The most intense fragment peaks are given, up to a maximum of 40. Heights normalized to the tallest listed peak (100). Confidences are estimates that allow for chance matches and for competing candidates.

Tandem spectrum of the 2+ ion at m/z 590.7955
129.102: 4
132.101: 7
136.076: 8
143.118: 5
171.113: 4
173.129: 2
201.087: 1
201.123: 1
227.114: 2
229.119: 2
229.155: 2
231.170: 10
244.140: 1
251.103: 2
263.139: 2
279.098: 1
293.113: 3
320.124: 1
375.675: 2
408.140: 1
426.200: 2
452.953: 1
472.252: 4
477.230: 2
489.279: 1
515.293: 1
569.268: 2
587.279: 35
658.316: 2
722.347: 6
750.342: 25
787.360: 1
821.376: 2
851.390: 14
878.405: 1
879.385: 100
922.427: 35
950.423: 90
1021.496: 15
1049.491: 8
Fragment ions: y1 +L at 132.101, y2 +V at 231.170, b2 +SR at 244.140, b4 +VE at 472.252, b5 +D at 587.279, b6 +Y at 750.342, b6(2+) at 375.675, b7 +E at 879.385, b8 +A at 950.423, b9 +V at 1049.491, b2-NH3 at 227.114, b5-H2O at 569.268, a6 at 722.347, a7 at 851.390, a8 at 922.427, a9 at 1021.496, AV-CO internal at 143.118, AV internal at 171.113, EA internal at 201.087, VE-CO internal at 201.123, VE internal at 229.119, DY-CO internal at 251.103, DY internal at 279.098, YE internal at 293.113, EDY internal at 408.140, immonium Y at 136.076
Proposed peptide: SRVEDYEAVL 0.99
Chemical formula: C51H81N13O19 | Theoretical neutral mass: 1179.5772 Da | Cleavages seen: 7 of 9 | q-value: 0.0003 | From protein: Small-subunit processome (CELE_F27C1.6, P91280) | Location: 597-606 | Residues whose order the peaks leave open: S1-R2, V3-E4

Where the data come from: Biological source: Caenorhabditis elegans. Experimental condition: strain: syp-4::ha(ie29); gfp::cosa-1(meIs8); genotype: HA-tagged SYP-4, GFP-tagged COSA-1; material: meiotic nuclei from germline; time: young adult (48 hours after L1); medium: peptone-enriched nematode growth medium with E. coli OP50; treatment: bait: anti-HA antibody (SYP-4::HA); extract: anti-HA immunoprecipitation, in-gel digestion. The enzyme used for digestion was chymotrypsin.